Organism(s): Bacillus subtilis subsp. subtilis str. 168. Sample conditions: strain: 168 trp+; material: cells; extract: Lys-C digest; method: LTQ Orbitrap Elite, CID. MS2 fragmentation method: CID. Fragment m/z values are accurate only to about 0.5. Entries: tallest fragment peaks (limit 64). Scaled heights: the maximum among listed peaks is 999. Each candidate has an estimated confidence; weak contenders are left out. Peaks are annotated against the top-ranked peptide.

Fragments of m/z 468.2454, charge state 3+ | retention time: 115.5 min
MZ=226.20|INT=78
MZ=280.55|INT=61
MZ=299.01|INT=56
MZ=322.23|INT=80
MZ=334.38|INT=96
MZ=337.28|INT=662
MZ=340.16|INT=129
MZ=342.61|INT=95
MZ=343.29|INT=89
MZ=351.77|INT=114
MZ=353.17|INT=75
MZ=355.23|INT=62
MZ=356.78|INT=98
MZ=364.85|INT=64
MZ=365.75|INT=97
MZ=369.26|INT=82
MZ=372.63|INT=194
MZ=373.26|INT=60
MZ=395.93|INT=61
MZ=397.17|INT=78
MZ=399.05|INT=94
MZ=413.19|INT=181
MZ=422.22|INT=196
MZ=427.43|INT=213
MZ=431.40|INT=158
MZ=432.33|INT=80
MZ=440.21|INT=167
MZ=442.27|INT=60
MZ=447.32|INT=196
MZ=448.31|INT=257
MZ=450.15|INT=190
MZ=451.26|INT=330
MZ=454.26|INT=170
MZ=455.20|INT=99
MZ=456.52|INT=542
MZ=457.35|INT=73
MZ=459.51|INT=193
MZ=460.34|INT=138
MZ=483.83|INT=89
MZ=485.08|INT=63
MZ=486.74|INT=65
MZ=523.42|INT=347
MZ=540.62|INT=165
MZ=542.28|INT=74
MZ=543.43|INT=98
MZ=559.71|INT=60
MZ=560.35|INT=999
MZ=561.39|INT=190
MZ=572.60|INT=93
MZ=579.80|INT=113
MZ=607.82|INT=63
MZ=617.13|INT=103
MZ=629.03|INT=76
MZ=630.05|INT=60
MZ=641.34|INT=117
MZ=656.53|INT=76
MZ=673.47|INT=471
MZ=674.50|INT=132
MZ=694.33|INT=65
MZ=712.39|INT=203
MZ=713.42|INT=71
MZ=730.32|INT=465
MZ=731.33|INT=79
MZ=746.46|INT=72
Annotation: 431.40 = y3, 560.35 = y4, 673.47 = y5, 337.28 = y5^2, 372.63 = y6^2, 523.42 = y8^2, 579.80 = y9^2, 730.32 = b6, 365.75 = b6^2, 422.22 = b7^2, 486.74 = b8^2, 572.60 = b9^2, 542.28 = y4-H2O, 340.16 = b3-H2O, 561.39 = y4 isotope, 674.50 = y5 isotope, 731.33 = b6 isotope
Likeliest peptide: EDLDWAIEK(carb)IK 0.80 or EDLDWAIEKIK(carb) 0.10
The site of the modification is ambiguous.
Protein: Ornithine aminotransferase (rocD, P38021) | Species: Bacillus subtilis | Neutral mass: 1401.714 Da